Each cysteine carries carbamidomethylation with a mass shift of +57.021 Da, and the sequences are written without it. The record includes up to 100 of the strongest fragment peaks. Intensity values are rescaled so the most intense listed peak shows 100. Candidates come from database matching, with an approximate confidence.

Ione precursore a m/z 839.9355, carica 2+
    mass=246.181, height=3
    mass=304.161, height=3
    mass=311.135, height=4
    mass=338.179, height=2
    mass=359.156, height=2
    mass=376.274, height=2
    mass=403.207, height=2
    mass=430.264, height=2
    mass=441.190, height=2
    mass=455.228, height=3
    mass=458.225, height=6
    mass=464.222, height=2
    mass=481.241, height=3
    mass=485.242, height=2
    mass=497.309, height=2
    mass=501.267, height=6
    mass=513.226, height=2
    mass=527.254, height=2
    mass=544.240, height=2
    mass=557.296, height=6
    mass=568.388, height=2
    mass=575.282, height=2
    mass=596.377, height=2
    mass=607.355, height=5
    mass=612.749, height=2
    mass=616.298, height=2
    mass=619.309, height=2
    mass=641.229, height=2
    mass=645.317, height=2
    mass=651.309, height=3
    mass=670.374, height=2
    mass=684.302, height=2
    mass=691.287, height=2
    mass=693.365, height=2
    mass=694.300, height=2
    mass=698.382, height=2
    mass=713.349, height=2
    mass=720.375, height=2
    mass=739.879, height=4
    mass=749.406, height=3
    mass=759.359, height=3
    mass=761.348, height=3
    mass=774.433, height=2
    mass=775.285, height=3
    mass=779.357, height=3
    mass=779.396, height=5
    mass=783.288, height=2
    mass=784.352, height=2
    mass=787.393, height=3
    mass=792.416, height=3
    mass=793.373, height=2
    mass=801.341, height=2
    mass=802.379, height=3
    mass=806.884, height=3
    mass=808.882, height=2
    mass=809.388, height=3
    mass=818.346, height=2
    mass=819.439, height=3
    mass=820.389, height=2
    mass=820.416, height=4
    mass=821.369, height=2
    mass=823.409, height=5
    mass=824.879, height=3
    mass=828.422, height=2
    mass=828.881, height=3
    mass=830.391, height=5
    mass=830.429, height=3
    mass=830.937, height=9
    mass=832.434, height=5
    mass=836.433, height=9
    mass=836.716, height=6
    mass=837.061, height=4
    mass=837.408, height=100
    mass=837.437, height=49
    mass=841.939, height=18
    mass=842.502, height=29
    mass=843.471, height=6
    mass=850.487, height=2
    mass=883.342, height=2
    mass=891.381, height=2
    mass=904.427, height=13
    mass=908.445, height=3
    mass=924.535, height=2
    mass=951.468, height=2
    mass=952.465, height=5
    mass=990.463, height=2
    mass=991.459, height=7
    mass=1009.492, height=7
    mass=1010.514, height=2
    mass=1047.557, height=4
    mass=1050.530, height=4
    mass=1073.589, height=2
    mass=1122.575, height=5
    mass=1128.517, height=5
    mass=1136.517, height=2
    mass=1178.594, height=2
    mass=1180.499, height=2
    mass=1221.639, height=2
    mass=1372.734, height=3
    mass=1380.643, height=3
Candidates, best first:
#1 VTEQVLTEKEEAFR - 0.90
Calculated monoisotopic mass: 1677.8574 Da
Error: -0.5 ppm
Matched intensity: 11%
Bond coverage: 7 of 13
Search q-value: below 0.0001
Fragment assignments:
m/z 651.309: y5
m/z 779.396: y6
m/z 908.445: y7
m/z 1009.492: y8
m/z 1122.575: y9
m/z 1221.639: y10
m/z 739.879: y12^2
m/z 458.225: b4
m/z 557.296: b5
m/z 670.374: b6
m/z 441.190: b4-NH3
m/z 830.937: parent-H2O^2

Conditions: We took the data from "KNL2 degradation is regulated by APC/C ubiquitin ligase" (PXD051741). The sample was taken from Arabidopsis thaliana. GS-tagged KNL2 was affinity-purified on IgG magnetic beads from PSB-D cell extracts, separated by SDS-PAGE, and the gel lanes were sliced and digested in-gel with trypsin. Peptides were run on a C18 nanoLC coupled to a maXis plus UHR-QTOF with DDA and CID. The sample: extract: IgG bead affinity purification, in-gel tryptic digest. Protease for the digest: trypsin. Tandem mass spectra were obtained on maXis.